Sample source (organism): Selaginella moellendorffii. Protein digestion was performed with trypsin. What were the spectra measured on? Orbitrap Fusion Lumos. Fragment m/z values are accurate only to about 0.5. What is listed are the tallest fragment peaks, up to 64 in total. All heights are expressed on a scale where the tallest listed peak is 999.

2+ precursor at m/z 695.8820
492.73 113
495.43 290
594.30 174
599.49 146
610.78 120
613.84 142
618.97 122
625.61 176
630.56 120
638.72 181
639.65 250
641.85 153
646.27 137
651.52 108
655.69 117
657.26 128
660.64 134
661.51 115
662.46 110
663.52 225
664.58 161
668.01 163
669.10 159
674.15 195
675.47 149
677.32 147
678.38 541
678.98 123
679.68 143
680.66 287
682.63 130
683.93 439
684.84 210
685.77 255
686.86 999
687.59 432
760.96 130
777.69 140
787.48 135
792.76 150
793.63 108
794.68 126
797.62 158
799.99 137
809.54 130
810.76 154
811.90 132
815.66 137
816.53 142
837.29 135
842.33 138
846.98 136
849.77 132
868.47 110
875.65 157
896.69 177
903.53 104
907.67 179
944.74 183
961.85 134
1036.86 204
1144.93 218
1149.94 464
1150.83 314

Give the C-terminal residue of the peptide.
It is lysine (K).

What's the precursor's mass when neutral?
In daltons, 1389.749, from (m/z − 1.00728) × 2.

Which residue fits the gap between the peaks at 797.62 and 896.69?
Subtraction gives 99.07, which matches the residue mass of valine (V) (99.07).

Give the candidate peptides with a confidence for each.
LQLEDVVVGQYK 98%

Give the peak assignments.
495.43 = y4, 792.76 = y7, 907.67 = y8, 1149.94 = y10, 639.65 = y11++, 599.49 = b5, 797.62 = b7, 896.69 = b8, 686.86 = p-H2O++, 1150.83 = y10 iso1

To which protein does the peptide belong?
Glucose-6-phosphate 1-dehydrogenase (SELMODRAFT_156908, D8SNE8), residues 312 to 323; the same sequence is also encoded elsewhere (other genes: 1).

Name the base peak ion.
The signal at m/z 686.86 corresponds to p-H2O++, namely the whole peptide after loss of water.

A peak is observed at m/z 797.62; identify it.
You are looking at b7 at m/z 797.62, which corresponds to the first 7 residues (LQLEDVV), charge 1+.

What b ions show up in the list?
b5, b7 and b8.